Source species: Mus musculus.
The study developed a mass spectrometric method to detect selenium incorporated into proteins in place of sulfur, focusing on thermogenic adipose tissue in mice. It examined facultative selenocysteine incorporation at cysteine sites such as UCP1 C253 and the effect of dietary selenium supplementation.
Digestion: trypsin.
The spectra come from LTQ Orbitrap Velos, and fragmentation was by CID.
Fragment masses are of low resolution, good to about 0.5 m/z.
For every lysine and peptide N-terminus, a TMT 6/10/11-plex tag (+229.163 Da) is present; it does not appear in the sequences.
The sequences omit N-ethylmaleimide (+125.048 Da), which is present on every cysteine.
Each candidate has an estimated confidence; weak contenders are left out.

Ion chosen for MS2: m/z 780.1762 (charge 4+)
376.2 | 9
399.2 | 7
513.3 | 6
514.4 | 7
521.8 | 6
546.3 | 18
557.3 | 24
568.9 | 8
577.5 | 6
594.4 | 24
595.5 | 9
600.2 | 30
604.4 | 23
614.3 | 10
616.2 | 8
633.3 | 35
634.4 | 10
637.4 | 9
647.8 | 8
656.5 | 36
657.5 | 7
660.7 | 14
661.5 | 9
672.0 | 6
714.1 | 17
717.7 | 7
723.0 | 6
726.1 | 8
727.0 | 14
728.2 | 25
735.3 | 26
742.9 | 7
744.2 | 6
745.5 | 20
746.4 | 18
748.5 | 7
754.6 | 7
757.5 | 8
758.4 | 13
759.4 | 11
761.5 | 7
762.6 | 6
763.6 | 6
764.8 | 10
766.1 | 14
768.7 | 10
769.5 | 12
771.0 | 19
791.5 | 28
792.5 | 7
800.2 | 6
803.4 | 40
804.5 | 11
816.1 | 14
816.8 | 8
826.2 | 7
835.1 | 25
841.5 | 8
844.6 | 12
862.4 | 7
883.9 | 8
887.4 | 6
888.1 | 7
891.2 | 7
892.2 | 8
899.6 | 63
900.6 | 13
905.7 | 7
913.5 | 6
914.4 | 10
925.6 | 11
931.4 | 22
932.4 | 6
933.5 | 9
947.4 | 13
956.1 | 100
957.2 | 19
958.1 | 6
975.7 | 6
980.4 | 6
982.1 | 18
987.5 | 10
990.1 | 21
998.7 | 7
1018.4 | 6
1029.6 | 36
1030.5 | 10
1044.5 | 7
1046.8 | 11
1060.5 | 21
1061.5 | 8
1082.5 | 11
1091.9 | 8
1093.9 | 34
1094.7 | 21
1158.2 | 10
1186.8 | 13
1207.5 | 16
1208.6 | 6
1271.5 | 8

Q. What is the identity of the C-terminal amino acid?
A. That is arginine (R).

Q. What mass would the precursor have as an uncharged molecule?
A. Result 3116.676 Da; calc: (m/z − 1.00728) × 4.

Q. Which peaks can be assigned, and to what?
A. 399.2: y3 | 546.3: y4 | 604.4: y10²⁺ | 614.3: b4 | 616.2: y5-NH3 | 633.3: y5 | 634.4: y5 M+1 | 656.5: b8²⁺ | 660.7: y11²⁺ | 714.1: b9²⁺ | 746.4: y6 | 771.0: b10²⁺ | 803.4: y7 | 804.5: y7 M+1 | 835.1: b11²⁺ | 841.5: b6 | 899.6: b12²⁺ | 914.4: y8-NH3 | 931.4: y8 | 932.4: y8 M+1 | 956.1: b13²⁺ | 1029.6: b14²⁺ | 1060.5: y9 | 1061.5: y9 M+1 | 1082.5: y16²⁺ | 1093.9: b15²⁺ | 1158.2: b16²⁺ | 1186.8: b17²⁺ | 1207.5: y10 | 1208.6: y10 M+1

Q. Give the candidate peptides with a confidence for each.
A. EAALLNLKDNQELFEQGLSFSHR
Match probability: 99%
Alternatives: none

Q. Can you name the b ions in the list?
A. b4, b6, b8, b9, b10, b11, b12, b13, b14, b15, b16 and b17.

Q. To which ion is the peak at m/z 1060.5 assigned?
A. The ion observed at m/z 1060.5 is y9. It represents the last 9 residues (EQGLSFSHR), charge 1+.

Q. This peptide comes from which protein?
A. Large ribosomal subunit protein mL44 (Mrpl44, Q9CY73), residues 113 to 135.

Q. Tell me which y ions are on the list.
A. y3, y4, y5, y6, y7, y8, y9, y10, y11 and y16.